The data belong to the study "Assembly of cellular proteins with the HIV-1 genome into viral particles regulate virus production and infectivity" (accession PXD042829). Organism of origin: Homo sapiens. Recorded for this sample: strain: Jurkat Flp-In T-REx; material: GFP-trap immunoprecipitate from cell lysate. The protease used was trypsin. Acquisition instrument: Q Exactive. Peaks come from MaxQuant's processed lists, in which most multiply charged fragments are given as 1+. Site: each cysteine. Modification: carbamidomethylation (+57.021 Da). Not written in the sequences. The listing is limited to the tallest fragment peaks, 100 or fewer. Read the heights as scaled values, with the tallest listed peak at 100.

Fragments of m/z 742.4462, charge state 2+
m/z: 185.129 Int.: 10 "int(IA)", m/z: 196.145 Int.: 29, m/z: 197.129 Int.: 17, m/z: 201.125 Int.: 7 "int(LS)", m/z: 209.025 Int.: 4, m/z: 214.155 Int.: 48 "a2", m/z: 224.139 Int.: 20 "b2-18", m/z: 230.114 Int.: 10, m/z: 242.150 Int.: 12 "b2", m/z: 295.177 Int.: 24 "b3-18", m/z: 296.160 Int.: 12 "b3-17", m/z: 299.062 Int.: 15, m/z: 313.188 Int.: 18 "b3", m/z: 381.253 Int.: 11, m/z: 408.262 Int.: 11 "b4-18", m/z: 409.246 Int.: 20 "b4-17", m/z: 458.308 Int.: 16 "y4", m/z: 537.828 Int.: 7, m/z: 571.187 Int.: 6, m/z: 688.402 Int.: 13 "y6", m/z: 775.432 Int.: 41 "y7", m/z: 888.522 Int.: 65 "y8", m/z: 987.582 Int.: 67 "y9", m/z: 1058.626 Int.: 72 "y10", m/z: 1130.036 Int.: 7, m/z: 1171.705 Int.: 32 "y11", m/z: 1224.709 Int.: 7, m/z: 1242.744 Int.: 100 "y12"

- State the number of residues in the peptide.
  14 residues in total.

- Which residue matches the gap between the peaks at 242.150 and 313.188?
  That is a gap of 71.038, so it matches alanine (A) (residue mass 71.037).

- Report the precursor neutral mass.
  Neutral mass = 2 × (m/z − 1.00728) = 1482.878 Da.

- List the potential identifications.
    QIALAVLSTELAVR - 99%

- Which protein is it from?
  Multifunctional protein CAD (CAD, P27708), residues 875 to 888.

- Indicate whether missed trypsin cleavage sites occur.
  None present.

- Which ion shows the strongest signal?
  Ion y12 is the peak at m/z 1242.744: the last 12 residues (ALAVLSTELAVR), charge 1+.